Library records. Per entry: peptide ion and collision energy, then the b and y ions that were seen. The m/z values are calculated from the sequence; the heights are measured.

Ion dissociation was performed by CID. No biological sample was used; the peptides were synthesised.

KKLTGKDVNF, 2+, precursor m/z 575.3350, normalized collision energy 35
492.795[1.00] = b9 2+
511.287[1.00] = y9 2+
893.473[0.68] = y8
780.389[0.39] = y7
870.541[0.37] = b8
1021.568[0.33] = y9
771.472[0.24] = b7
656.445[0.20] = b6
679.341[0.16] = y6
370.281[0.12] = b3
471.329[0.12] = b4
257.197[0.11] = b2
280.129[0.11] = y2
494.225[0.09] = y4
379.198[0.08] = y3
435.774[0.08] = b8 2+
528.350[0.05] = b5
622.320[0.04] = y5
386.240[0.03] = b7 2+
447.240[0.03] = y8 2+
984.584[0.03] = b9
328.726[0.01] = b6 2+

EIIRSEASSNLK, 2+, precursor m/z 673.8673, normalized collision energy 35
1087.538[1.00] = b10
1200.622[0.70] = b11
609.346[0.59] = y11 2+
799.431[0.39] = b7
728.394[0.37] = b6
619.341[0.34] = y6
886.463[0.29] = b8
973.495[0.29] = b9
600.815[0.28] = b11 2+
835.416[0.23] = y8
512.319[0.18] = b4
461.272[0.16] = y4
548.304[0.16] = y5
260.197[0.14] = y2
544.273[0.14] = b10 2+
599.351[0.14] = b5
552.804[0.12] = y10 2+
374.240[0.09] = y3
991.517[0.07] = y9
243.134[0.05] = b2
748.384[0.05] = y7
487.251[0.04] = b9 2+
496.262[0.04] = y9 2+
1104.601[0.04] = y10
443.735[0.03] = b8 2+
310.174[0.02] = y6 2+
356.218[0.02] = b3
374.695[0.02] = y7 2+
400.219[0.02] = b7 2+
1217.685[0.02] = y11
418.211[0.01] = y8 2+

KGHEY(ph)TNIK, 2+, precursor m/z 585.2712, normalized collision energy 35
492.713[1.00] = y7 2+
521.224[0.71] = y8 2+
1023.430[0.42] = b8
1041.440[0.18] = y8
910.345[0.17] = b7
718.317[0.13] = y5
847.360[0.12] = y6
452.225[0.10] = b4
455.676[0.09] = b7 2+
512.218[0.09] = b8 2+
475.287[0.08] = y4
323.183[0.06] = b3
260.197[0.05] = y2
186.124[0.04] = b2
424.184[0.04] = y6 2+
695.255[0.04] = b5
984.419[0.02] = y7
374.240[0.01] = y3

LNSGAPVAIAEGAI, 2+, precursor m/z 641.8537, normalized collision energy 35
823.467[1.00] = b9
460.240[0.89] = y5
840.483[0.70] = y9
443.225[0.29] = b5
573.324[0.17] = y6
540.278[0.15] = b6
894.504[0.15] = b10
710.383[0.13] = b8
1023.547[0.11] = b11
1151.605[0.11] = b13
389.203[0.07] = y4
1080.568[0.05] = b12
260.160[0.04] = y3
1055.573[0.04] = y12
228.134[0.02] = b2
911.520[0.02] = y10
968.541[0.02] = y11
203.139[0.01] = y2
315.166[0.01] = b3
743.430[0.01] = y8

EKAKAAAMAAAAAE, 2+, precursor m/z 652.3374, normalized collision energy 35
578.811[1.00] = b13 2+
634.286[0.62] = y7
543.292[0.45] = b12 2+
599.351[0.20] = b6
587.816[0.16] = y13 2+
507.774[0.13] = b11 2+
943.503[0.13] = b10
1014.540[0.13] = b11
801.429[0.12] = b8
528.314[0.11] = b5
872.466[0.11] = b9
1085.577[0.11] = b12
670.388[0.10] = b7
472.255[0.07] = b10 2+
503.246[0.06] = y6
329.182[0.05] = b3
361.172[0.05] = y4
432.209[0.05] = y5
705.324[0.05] = y8
1046.530[0.05] = y12
457.277[0.04] = b4
488.250[0.04] = y11 2+
523.769[0.04] = y12 2+
219.098[0.03] = y2
436.737[0.03] = b9 2+
847.398[0.03] = y10
258.145[0.02] = b2
290.135[0.02] = y3
776.361[0.02] = y9
975.493[0.02] = y11
1156.614[0.02] = b13
1174.625[0.01] = y13

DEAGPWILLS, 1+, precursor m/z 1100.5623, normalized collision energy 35
995.520[1.00] = b9
882.436[0.44] = b8
769.352[0.31] = b7
785.456[0.07] = y7
856.493[0.05] = y8
728.434[0.04] = y6
656.267[0.03] = b6
985.535[0.01] = y9

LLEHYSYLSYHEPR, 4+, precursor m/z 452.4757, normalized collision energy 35
565.271[1.00] = y13 3+
527.576[0.95] = y12 3+
484.562[0.11] = y11 3+
272.172[0.09] = y2
576.278[0.09] = y9 2+
657.809[0.07] = y10 2+
227.175[0.06] = b2
532.762[0.06] = y8 2+
438.875[0.04] = y10 3+
512.577[0.04] = b12 3+
394.688[0.03] = y6 2+
726.339[0.03] = y11 2+
269.640[0.02] = y4 2+
401.214[0.02] = y3
493.277[0.02] = b4
538.273[0.02] = y4
553.779[0.02] = b9 2+
351.172[0.01] = y5 2+
469.563[0.01] = b11 3+
703.841[0.01] = b11 2+

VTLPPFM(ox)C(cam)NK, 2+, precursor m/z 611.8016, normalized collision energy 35
455.202[1.00] = y7 2+
909.396[0.45] = y7
511.744[0.29] = y8 2+
812.343[0.05] = y6
1022.480[0.02] = y8
411.260[0.01] = b4
568.222[0.01] = y4
1076.490[0.01] = b9

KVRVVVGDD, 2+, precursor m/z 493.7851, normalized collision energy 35
427.266[1.00] = b8 2+
681.477[0.36] = b6
582.409[0.27] = b5
405.162[0.18] = y4
341.242[0.16] = b6 2+
858.468[0.16] = y8
429.738[0.11] = y8 2+
738.498[0.11] = b7
759.400[0.10] = y7
249.072[0.09] = y2
306.093[0.08] = y3
384.272[0.05] = b3
853.525[0.05] = b8
369.753[0.04] = b7 2+
483.340[0.03] = b4
603.298[0.03] = y6
291.708[0.02] = b5 2+

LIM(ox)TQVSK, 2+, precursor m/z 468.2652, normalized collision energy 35
709.355[1.00] = y6
562.320[0.22] = y5
227.175[0.20] = b2
411.723[0.14] = y7 2+
374.211[0.11] = b3
234.145[0.06] = y2
355.181[0.06] = y6 2+
702.385[0.05] = b6
333.213[0.04] = y3
461.272[0.03] = y4
789.417[0.03] = b7
822.439[0.03] = y7
603.317[0.02] = b5

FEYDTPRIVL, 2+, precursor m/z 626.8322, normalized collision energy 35
976.546[1.00] = y8
561.285[0.99] = b9 2+
597.408[0.65] = y5
277.118[0.54] = b2
813.483[0.32] = y7
698.456[0.29] = y6
511.751[0.28] = b8 2+
656.256[0.22] = b5
555.209[0.17] = b4
1022.494[0.15] = b8
440.182[0.13] = b3
1121.563[0.09] = b9
488.777[0.07] = y8 2+
231.170[0.05] = y2
909.410[0.05] = b7
500.355[0.03] = y4
455.209[0.02] = b7 2+
1105.589[0.02] = y9
553.298[0.01] = y9 2+

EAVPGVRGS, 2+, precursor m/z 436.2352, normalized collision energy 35
286.661[1.00] = y6 2+
572.315[0.90] = y6
300.155[0.27] = b3
201.087[0.12] = b2
319.172[0.09] = y3
418.241[0.08] = y4
336.195[0.05] = y7 2+
475.262[0.05] = y5
671.383[0.02] = y7

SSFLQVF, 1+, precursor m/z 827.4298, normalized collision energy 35
662.351[1.00] = b6
563.282[0.15] = b5
435.224[0.07] = b4
322.140[0.03] = b3
393.213[0.03] = y3
653.366[0.03] = y5
506.297[0.02] = y4

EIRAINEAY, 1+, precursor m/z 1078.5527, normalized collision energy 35
949.510[1.00] = y8
826.442[0.36] = b7
897.479[0.30] = b8
697.399[0.10] = b6
836.426[0.04] = y7
399.235[0.03] = b3
583.356[0.03] = b5
680.325[0.02] = y6
382.161[0.01] = y3